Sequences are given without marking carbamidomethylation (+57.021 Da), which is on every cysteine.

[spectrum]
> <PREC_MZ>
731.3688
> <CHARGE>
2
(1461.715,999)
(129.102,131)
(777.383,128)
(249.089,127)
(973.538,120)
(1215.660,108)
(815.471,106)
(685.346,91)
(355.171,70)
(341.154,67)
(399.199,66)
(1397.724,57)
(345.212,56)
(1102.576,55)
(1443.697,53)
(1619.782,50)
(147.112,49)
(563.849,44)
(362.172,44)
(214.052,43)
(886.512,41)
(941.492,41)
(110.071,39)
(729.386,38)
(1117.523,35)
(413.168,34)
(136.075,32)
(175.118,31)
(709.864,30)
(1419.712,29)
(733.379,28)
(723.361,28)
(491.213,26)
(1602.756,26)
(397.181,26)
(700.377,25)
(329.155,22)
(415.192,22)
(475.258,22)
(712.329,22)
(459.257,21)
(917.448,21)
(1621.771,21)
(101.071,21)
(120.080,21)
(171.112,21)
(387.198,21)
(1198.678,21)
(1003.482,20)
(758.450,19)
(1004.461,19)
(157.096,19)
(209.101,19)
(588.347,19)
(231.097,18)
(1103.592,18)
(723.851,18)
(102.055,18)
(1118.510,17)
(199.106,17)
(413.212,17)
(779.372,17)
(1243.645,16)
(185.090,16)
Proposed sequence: (carb)-VRYSLDPENPTK (0.30) / anything else (0.70)
Neutral mass: 1460.723 Da
Fragment annotation:
102.055: immonium E
129.102: y(1)-H2O
136.075: immonium Y
147.112: y(1)
345.212: y(3)
459.257: y(4)
685.346: y(6)
777.383: b(6)
1003.482: b(8)
1117.523: b(9)

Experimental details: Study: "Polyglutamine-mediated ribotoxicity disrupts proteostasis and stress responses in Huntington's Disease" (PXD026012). Species in the dataset: Homo sapiens and Mus musculus. Sample conditions: method: HCD, Orbitrap MS/MS peak list (MaxQuant). Peptides were generated by digestion with trypsin. Fragment m/z values are singly charged equivalents where a charge could be assigned, and as recorded otherwise.